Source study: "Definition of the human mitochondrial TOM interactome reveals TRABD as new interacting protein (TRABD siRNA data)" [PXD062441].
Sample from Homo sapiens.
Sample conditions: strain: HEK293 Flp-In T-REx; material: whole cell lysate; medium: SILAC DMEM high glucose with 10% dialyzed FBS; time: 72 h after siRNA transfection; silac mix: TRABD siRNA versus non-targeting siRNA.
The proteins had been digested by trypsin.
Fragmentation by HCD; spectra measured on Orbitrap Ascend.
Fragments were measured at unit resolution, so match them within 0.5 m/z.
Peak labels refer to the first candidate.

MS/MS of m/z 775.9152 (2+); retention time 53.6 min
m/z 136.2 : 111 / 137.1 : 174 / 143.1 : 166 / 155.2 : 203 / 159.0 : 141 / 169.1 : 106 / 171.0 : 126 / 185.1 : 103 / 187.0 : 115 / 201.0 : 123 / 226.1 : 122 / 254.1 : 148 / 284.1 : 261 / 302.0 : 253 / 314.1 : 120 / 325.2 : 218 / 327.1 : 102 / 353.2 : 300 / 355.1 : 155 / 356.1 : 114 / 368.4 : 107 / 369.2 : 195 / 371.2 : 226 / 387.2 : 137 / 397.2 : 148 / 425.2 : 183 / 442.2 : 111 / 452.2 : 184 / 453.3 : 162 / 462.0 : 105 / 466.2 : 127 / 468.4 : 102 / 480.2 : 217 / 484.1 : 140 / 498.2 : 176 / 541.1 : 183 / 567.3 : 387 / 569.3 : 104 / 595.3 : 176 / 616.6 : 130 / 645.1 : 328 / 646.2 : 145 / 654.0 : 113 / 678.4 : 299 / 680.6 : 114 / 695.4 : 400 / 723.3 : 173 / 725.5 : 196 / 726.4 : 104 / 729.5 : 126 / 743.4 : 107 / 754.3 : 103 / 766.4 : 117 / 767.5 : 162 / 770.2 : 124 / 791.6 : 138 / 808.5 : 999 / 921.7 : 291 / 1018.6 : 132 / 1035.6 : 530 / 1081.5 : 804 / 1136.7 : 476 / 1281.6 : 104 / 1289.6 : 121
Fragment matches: 137.1 (y1-H2O), 155.2 (y1), 159.0 (a2), 169.1 (b2-H2O), 187.0 (b2), 254.1 (y2), 284.1 (b3-H2O), 302.0 (b3), 325.2 (y3), 387.2 (a4), 397.2 (b4-H2O), 453.3 (y4), 498.2 (b5-H2O), 567.3 (y5), 678.4 (y6-NH3), 695.4 (y6), 743.4 (b7), 808.5 (y7), 921.7 (y8), 1018.6 (y9-NH3), 1035.6 (y9), 1081.5 (b10-NH3), 1136.7 (y10)
Proposed peptides:
- EGDLTNLLQNQAVK[+8.0142] [secure, 99%]
Share of listed intensity explained: 53%
Protein: Fanconi anemia group I protein (FANCI, Q9NVI1)
Organism: Homo sapiens
Precursor neutral mass: 1549.816 Da
Order not fixed by the main ion series: E1-G2